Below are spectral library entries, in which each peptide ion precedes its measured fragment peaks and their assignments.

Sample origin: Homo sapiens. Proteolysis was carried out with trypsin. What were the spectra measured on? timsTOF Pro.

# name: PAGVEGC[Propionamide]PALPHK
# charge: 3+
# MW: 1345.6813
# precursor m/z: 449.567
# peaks
[226.123,7] = b3
[234.128,5]
[258.094,4]
[266.115,5]
[266.166,4]
[277.078,4]
[282.182,4] = int PAL
[284.175,17] = y2
[286.144,6] = int GVE
[292.128,4]
[294.157,8]
[297.163,4]
[297.192,19] = a4
[301.184,4]
[325.189,13] = b4
[332.707,4]
[337.201,6]
[363.200,4]
[363.217,6] = y3-H2O
[367.165,4]
[379.240,6]
[380.230,4]
[381.226,78] = y3
[382.204,4]
[392.662,4]
[394.173,16]
[400.164,4]
[408.224,9]
[410.232,4]
[412.716,4]
[434.664,4]
[454.232,22] = b5
[457.221,4]
[466.237,8]
[478.251,4]
[483.261,5] = a6
[494.308,9] = y4
[511.252,13] = b6
[515.296,4]
[516.296,6] = int PALPH
[529.207,5]
[534.308,9]
[548.306,5]
[559.814,5]
[565.351,19] = y5
[580.276,5]
[581.283,9] = y11-NH3++
[582.266,5]
[592.301,4]
[628.839,5]
[640.355,4]
[644.358,5]
[644.394,4]
[649.319,5]
[657.298,14]
[662.400,100] = y6
[665.414,4]
[685.301,15] = b7
[728.355,5]
[731.428,4]
[746.368,6]
[853.392,5] = b9
[893.467,5] = y8
[1022.517,5] = y9
END
Estimated confidence: 0.99